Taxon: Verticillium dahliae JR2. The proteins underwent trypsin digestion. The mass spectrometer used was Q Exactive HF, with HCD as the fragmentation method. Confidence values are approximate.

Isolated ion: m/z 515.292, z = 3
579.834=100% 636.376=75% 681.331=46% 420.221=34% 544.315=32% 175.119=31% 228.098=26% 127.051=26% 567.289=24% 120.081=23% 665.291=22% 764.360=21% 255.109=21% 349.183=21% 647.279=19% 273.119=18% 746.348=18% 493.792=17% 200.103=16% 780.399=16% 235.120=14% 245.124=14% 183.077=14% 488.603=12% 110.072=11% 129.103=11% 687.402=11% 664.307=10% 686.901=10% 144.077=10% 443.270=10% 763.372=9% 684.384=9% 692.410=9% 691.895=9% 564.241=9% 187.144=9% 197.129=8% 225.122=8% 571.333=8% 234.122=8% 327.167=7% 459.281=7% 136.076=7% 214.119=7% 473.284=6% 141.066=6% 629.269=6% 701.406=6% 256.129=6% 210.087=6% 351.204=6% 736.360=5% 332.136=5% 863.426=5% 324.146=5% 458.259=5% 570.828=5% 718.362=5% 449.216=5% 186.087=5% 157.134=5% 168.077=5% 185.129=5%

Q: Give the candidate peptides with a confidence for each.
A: (cam)-NTIATTAILEAGRR (confidence 0.85)

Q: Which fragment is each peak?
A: a1 = 144.077, y1 = 175.119, a2 = 245.124, b2-H2O = 255.109, b2 = 273.119, y6^2+ = 351.204, y8^2+ = 443.270, y4 = 459.281, y9^2+ = 493.792, y10^2+ = 544.315, y11-H2O^2+ = 570.828, y11^2+ = 579.834, y12^2+ = 636.376, y6-NH3 = 684.384, y13^2+ = 686.901, y13^2+ isotope = 687.402, y6 = 701.406

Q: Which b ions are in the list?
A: b2.

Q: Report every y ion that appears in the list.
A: y1, y4, y6, y8, y9, y10, y11, y12 and y13.

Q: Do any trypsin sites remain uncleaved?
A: n = 1; after R13.

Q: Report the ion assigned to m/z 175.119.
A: The ion observed at m/z 175.119 is y1. It represents the last residue (R), charge 1+.